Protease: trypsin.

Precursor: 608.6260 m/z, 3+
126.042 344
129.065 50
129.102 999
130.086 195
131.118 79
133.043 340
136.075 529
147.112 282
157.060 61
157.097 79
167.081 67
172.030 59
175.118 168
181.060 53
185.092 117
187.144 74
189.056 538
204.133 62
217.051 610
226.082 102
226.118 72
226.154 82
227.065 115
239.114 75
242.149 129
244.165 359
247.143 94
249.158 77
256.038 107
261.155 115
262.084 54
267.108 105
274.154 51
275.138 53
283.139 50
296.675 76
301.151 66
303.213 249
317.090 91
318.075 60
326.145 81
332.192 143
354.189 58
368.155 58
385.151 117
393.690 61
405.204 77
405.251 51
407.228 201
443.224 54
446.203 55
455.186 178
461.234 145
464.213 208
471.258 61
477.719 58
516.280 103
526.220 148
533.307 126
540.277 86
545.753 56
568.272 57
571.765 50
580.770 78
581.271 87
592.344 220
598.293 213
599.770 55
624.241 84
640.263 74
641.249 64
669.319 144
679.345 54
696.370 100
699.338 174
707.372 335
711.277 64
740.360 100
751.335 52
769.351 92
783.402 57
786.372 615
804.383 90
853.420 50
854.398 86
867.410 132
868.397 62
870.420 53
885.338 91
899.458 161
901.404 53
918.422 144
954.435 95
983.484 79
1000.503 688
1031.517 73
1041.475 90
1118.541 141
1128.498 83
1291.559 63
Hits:
* KYLQYSSSC[Carbamidomethyl]N[Deamidated]GKYPK [near certain, 99%]
Chemical formula: C81H122N20O26S; Monoisotopic mass: 1822.8560 Da; Precursor mass error: +0.1 ppm; Intensity explained: 35%
Peak labels: [(147.112, "y1 +K"), (244.165, "y2 +P"), (407.228, "y3 +Y"), (592.344, "y5 +GK"), (296.675, "y5++"), (707.372, "y6 +N[Deamidated]"), (354.189, "y6++"), (954.435, "y8 +SC[Carbamidomethyl]"), (477.719, "y8++"), (1128.498, "y10 +SS"), (1291.559, "y11 +Y"), (405.251, "b3 +KYL"), (533.307, "b4 +Q"), (696.370, "b5 +Y"), (783.402, "b6 +S"), (129.102, "y1-H2O"), (130.086, "y1-NH3"), (226.154, "y2-H2O"), (274.154, "b2-H2O"), (275.138, "b2-NH3"), (516.280, "b4-NH3"), (679.345, "b5-NH3"), (301.151, "internal-N[Deamidated]GK"), (464.213, "internal-N[Deamidated]GKY"), (568.272, "internal-YLQY"), (133.043, "imm(C(cam))"), (136.075, "imm(Y)")]